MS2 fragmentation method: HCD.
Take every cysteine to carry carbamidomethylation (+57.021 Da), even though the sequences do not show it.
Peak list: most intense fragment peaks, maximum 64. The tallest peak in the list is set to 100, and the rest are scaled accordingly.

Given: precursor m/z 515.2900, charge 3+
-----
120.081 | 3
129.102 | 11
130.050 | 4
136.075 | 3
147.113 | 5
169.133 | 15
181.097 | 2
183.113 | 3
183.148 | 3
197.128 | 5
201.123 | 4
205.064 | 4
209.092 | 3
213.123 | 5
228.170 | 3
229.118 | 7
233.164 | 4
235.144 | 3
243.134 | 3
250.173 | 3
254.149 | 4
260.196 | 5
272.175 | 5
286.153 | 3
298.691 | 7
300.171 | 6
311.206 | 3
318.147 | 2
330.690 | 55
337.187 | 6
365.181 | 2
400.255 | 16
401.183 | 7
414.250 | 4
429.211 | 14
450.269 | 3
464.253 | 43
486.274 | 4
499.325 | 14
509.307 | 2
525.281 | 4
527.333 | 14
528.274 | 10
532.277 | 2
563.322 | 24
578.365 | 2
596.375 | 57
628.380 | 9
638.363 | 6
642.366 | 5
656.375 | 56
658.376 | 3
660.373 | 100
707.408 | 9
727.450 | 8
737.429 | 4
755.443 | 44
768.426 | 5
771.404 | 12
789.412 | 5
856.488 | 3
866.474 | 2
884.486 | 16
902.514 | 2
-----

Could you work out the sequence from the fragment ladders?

Precursor: m/z 515.2900; charge: 3+; neutral mass: 1542.848 Da.

y ladder (C-terminus first), start = water + proton (19.018):
y1 147.113: +128.095 = K
y2 260.196: +113.083 = L/I
y4 464.253: +204.057 = a gap, perhaps G + M(+15.99)
y5 563.322: +99.069 = V
y6 660.373: +97.051 = P
y7 789.412: +129.039 = E
Difference between MH+ and the last y ion: 754.44 = a stretch of undetermined residues

Reading from the N-terminal end, the b series starts at a proton (1.007):
b2 228.170: +227.163 = a gap, perhaps K + V
b3 414.250: +186.080 = W
b4 527.333: +113.083 = L/I
b5 656.375: +129.042 = E
b6 755.443: +99.068 = V
b7 884.486: +129.043 = E

So far the sequence reads [227.163 Da]WLEVEPV[204.057 Da]LK, with masses in place of the unread parts. Mass does not tell L from I, so L stands for either.

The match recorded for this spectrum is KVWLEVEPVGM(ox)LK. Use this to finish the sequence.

KV accounts for the 227.163 gap (calc. 227.163).
GM(ox) accounts for the 204.057 gap (calc. 204.057).
Peptide mass: 1542.848 Da (calculated).

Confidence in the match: 99%
Labelled peaks:
y1-H2O	129.102
y1	147.113
internal PV-CO	169.133
internal PV	197.128
internal EV-CO	201.123
internal GM(ox)	205.064
b2	228.170
internal EV	229.118
internal LE	243.134
internal PVG	254.149
y2	260.196
internal WL-CO	272.175
internal VW	286.153
y6-CH4SO²⁺	298.691
internal WL	300.171
internal GM(ox)L	318.147
y6²⁺	330.690
y4-CH4SO	400.255
internal PVGM(ox)	401.183
b3	414.250
internal WLE	429.211
y4	464.253
y5-CH4SO	499.325
b4	527.333
y5	563.322
y6-CH4SO	596.375
a5	628.380
b5-H2O	638.363
b5	656.375
y6	660.373
a6	727.450
b6-H2O	737.429
b6	755.443
y7-H2O	771.404
y7	789.412
a7	856.488
b7-H2O	866.474
b7	884.486